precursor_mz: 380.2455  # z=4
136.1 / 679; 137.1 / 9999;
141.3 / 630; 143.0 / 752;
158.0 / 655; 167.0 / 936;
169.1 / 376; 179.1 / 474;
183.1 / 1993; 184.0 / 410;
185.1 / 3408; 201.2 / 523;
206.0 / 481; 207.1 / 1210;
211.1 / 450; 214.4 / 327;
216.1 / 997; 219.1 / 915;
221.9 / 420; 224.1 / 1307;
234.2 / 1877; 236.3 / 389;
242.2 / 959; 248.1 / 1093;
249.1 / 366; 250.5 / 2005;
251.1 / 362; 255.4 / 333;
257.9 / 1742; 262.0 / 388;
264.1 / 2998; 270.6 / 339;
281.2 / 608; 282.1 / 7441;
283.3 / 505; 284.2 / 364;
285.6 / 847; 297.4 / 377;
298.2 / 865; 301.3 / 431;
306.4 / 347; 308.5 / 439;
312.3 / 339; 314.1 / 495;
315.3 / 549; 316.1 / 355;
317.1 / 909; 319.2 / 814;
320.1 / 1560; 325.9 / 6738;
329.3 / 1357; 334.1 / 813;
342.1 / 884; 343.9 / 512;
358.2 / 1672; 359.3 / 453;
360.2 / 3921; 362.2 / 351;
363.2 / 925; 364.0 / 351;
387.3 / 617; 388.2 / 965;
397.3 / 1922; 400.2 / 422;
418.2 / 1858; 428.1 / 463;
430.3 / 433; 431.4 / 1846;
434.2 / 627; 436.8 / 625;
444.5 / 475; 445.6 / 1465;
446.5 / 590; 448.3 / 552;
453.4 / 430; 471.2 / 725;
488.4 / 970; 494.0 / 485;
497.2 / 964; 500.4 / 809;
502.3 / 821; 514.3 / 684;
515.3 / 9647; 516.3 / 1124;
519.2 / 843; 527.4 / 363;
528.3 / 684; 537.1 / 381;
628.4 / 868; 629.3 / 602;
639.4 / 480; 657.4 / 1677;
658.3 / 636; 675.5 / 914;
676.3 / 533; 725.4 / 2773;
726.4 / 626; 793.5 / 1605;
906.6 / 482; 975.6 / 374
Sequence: GR[+10.0083]K[+8.0142]PAEK[+8.0142]PLPK[+8.0142]PR[+10.0083] [confident, 99%]
Mass error: -0.1 ppm; Matched intensity: 44%; Source protein: Hepatoma-derived growth factor-related protein 2 (HDGFL2, Q7Z4V5); Species: Homo sapiens; Precursor neutral mass: 1516.953 Da; Order not shown by the fragments: G1-R2, P4-A5
Fragment ions: y1+ = 185.1; b2-NH3+ = 207.1; b2+ = 224.1; y2-H2O+ = 264.1; y2+ = 282.1; b6++ = 329.3; b3+ = 360.2; y6++ = 363.2; b7-H2O++ = 388.2; b7++ = 397.3; y3+ = 418.2; y7++ = 431.4; b12+++ or b8++ = 445.6; y4-H2O+ = 497.2; b9++ = 502.3; y4+ = 515.3; y4+ isotope = 516.3; b5+ = 528.3; y5+ = 628.4; b6+ = 657.4; b6+ isotope = 658.3; y6+ = 725.4; y6+ isotope = 726.4; b7+ = 793.5

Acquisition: Taxon: Homo sapiens. Measured on Orbitrap Fusion. Fragment tolerance: 0.5 m/z.